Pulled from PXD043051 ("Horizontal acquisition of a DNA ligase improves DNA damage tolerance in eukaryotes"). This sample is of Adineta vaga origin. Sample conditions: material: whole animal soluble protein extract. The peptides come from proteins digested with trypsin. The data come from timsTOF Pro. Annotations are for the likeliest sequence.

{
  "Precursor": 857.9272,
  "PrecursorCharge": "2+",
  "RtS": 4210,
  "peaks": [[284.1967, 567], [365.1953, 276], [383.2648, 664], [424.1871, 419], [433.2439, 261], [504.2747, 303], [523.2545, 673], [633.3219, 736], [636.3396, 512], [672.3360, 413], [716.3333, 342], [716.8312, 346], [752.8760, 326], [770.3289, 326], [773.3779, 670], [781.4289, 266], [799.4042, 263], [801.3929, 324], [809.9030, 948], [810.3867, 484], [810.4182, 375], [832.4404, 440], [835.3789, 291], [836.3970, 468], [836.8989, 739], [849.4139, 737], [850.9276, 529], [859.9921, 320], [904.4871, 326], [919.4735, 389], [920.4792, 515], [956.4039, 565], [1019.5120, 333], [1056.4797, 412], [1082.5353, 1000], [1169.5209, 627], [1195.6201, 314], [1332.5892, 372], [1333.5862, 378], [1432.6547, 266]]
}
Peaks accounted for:
ion	m/z
b9	1082.54
prec-NH3(2+)	849.41
y6	633.32
b4	383.26
y10	1169.52
b3	284.20
y8	956.40
y11 isotope	1333.59
y11	1332.59
y12(2+) isotope	716.83
y12(2+)	716.33
y7	770.33
Sequence: GLIVYNVWDTAGQEK with a sodium ion in place of a proton (+21.982 Da); the site is not settled, about even, 40%; alternatively anything else, about even, 60%
Neutral mass: 1713.840 Da